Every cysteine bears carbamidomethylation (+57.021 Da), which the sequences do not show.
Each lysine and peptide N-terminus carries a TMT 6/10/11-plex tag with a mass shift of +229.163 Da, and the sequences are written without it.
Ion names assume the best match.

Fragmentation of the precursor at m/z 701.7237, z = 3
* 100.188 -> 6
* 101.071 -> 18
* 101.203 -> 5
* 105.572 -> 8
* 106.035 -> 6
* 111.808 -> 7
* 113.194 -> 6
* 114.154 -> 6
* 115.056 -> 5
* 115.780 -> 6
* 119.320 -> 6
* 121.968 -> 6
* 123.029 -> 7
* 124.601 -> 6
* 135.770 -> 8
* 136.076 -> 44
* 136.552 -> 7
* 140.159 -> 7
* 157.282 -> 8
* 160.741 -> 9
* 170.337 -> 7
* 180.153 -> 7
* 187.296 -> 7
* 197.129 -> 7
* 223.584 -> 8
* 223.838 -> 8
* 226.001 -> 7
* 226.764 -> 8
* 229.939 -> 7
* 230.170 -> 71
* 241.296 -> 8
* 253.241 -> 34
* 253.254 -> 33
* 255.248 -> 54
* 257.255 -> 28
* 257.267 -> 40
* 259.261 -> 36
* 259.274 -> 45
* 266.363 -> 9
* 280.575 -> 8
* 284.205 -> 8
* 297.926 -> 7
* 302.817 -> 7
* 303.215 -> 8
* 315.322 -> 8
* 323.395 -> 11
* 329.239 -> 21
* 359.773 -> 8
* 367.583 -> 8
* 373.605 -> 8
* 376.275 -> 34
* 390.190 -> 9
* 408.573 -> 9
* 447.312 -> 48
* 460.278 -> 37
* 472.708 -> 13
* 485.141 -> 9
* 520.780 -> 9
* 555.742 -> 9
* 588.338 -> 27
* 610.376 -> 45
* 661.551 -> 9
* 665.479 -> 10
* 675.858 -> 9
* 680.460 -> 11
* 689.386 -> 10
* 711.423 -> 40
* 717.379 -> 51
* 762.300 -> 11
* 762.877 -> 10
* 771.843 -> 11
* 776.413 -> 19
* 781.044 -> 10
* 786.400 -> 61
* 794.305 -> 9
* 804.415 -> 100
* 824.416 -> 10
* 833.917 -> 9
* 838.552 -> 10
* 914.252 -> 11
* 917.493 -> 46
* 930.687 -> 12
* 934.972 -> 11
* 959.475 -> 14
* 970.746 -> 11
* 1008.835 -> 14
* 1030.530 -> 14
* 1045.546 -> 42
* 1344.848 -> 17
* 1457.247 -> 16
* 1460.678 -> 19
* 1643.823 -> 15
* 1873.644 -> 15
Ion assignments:
y1 +K	376.275
y2 +A	447.312
y3 +Y	610.376
y4 +T	711.423
b1 +V	329.239
b2 +M	460.278
b3 +Q	588.338
b4 +E	717.379
b5 +S	804.415
b6 +I	917.493
b7 +Q	1045.546
b5-H2O	786.400
a4	689.386
a5	776.413
Q immonium	101.071
Y immonium	136.076
cleaved tag	230.170
Peptide candidates:
#1 VMQESIQLAYTYAK, probability 0.99
Mods: only the fixed ones
Elemental formula: C90[13C]8H157N19[15N]2O27S
Calculated monoisotopic mass: 2102.1488 Da
Intensity explained: 44%
Bond coverage: 11 of 13
Source protein: endopeptidase La (MGAL_10B003575, A0A8B6GU80)

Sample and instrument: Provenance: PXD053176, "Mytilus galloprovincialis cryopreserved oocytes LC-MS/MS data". Species of origin: Mytilus galloprovincialis. Conditions of this sample: material: oocytes; multiplexed conditions: seawater control, DMSO 1.5 M, ethylene glycol 1.5 M, each cryoprotectant with flash freezing or monitored slow freezing; fraction: 6. Proteins were subjected to digestion with trypsin. Instrument used: LTQ Orbitrap Elite.